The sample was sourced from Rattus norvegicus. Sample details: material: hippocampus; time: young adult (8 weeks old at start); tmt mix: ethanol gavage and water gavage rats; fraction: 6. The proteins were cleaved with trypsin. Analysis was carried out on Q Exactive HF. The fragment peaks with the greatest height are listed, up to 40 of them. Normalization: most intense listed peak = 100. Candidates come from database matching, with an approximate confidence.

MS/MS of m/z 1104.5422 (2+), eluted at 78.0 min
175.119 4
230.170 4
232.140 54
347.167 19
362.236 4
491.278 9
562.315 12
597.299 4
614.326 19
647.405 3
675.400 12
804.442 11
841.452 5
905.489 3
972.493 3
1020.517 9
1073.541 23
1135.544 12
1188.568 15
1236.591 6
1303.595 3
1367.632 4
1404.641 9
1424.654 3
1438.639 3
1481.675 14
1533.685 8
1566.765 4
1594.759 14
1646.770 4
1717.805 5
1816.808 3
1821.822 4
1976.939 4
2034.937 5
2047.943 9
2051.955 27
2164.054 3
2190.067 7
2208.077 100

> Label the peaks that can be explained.
y(1) +R (175.12); y(2) +G (232.14); y(3) +N(deam) (347.17); y(6) +PAV (614.33); y(9) +GGI (841.45); y(10) +M (972.49); y(11) +T (1073.54); y(12) +D (1188.57); y(13) +D (1303.60); y(14) +T (1404.64); y(15) +E (1533.69); y(16) +I (1646.77); y(17) +A (1717.81); b(1) +(tmtpro)-G (362.24); b(2) +E (491.28); b(3) +A (562.32); b(4) +I (675.40); b(5) +E (804.44); b(6) +T (905.49); b(7) +D (1020.52); b(8) +D (1135.54); b(9) +T (1236.59); b(10) +M (1367.63); b(11) +G (1424.65); b(12) +G (1481.68); b(13) +I (1594.76); b(17) (1976.94); y(6)-NH3 (597.30); a(4) (647.41); a(13) (1566.77); prec (2208.08)

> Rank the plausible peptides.
(tmtpro)-GEAIETDDTMGGIPAVN(deam)GR 0.99